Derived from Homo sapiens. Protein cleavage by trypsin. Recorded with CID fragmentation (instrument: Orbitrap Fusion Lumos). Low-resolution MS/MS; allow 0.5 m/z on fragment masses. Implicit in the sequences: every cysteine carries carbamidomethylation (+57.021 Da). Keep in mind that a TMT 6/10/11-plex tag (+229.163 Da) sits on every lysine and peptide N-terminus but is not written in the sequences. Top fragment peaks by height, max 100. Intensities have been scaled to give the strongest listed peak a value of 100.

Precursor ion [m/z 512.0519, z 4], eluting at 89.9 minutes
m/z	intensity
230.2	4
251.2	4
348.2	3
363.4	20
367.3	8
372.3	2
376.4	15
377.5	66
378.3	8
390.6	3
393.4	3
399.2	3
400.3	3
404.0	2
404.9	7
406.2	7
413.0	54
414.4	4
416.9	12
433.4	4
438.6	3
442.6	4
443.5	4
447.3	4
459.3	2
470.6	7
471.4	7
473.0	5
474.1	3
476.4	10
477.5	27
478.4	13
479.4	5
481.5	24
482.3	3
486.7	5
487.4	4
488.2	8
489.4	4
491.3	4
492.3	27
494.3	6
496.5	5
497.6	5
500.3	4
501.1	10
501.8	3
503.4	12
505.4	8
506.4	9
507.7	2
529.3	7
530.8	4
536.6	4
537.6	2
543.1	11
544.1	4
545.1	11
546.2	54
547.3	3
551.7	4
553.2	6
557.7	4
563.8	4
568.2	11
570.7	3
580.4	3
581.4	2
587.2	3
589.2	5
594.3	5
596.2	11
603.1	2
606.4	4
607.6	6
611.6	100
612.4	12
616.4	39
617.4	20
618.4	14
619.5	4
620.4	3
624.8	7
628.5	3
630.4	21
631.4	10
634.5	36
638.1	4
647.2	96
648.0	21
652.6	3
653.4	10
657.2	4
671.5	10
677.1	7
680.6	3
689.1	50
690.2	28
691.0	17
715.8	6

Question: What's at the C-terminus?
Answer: Lysine, K.

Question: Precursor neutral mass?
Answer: The expression (m/z − 1.00728) × 4 evaluates to 2044.178 Da.

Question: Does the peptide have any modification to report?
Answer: Modifications to report: none.

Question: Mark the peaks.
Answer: 376.4 y1 +K | 416.9 y3^2 +VK | 481.5 y4^2 +E | 546.2 y5^2 +E | 611.6 y6^2 +M | 647.2 y7^2 +A | 414.4 b2 +AL | 616.4 b4 +MA | 377.5 b5^2 +H | 413.0 b6^2 +A | 543.1 b8^2 +ME | 617.4 b4+i

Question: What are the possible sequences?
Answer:
* ALMAHAMEEVKK, 99%

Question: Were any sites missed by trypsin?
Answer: Total missed: 1 (after K11).